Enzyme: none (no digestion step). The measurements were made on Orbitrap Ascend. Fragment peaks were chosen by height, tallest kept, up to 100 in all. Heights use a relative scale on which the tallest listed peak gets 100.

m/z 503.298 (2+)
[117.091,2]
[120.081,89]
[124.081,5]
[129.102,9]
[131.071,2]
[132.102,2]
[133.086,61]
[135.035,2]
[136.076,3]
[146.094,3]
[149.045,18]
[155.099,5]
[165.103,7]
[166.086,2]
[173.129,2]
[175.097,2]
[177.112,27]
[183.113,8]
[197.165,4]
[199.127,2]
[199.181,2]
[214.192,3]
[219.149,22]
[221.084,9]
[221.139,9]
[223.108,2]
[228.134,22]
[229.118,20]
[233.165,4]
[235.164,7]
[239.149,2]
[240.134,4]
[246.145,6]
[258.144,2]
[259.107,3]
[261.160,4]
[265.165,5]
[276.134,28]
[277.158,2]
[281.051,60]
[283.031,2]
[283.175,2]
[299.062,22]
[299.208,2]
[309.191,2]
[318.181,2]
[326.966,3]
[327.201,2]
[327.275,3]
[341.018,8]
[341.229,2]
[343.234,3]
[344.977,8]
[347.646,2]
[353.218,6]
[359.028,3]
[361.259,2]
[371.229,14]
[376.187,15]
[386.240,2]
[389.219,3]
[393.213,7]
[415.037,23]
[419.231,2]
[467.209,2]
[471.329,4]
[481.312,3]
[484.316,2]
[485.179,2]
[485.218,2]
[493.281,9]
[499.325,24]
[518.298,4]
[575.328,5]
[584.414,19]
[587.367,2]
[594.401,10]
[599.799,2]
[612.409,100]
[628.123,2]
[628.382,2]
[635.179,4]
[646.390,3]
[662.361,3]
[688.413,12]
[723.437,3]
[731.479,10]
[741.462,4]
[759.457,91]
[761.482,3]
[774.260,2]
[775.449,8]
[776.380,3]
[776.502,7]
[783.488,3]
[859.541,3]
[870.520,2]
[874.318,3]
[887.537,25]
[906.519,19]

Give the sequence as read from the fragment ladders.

Precursor: m/z 503.298; charge: 2+; neutral mass: 1004.581 Da.

y ladder as read from the C-terminus, with water plus a proton (19.018) as the base:
y1 166.086: +147.068 = F
y2 223.108: +57.022 = G
y4 419.231: +196.123 = perhaps P + V (order unknown)
y5 575.328: +156.097 = R
y6 688.413: +113.085 = L/I
y7 759.457: +71.044 = A
y8 906.519: +147.062 = F
Remaining mass between the last y ion and MH+: 99.07 = V

Series: b; read from: N-terminus; start: a proton (1.007):
b? 318.181: +317.174 = a stretch of undetermined residues
b? 587.367: +269.186 = perhaps L/I + R (order unknown)
b? 783.488: +196.121 = perhaps P + V (order unknown)
Final b -> MH+ less water: 204.09 = perhaps F + G (order unknown)

What the steps support is VFALR[gap 196.121]GF; they leave the rest open. I and L are not distinguished.

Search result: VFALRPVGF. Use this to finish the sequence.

196.121 Da is PV, whose residues add up to 196.121.
Peptide mass: 1004.581 Da (calculated).

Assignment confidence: very strong
Ions assigned: Imm-F (120.081), y1 (166.086), a2 (219.149), y2 (223.108), b3 (318.181), int(ALR) (341.229), y4 (419.231), y5 (575.328), b5 (587.367), y6 (688.413), y7 (759.457), b7 (783.488), y8 (906.519)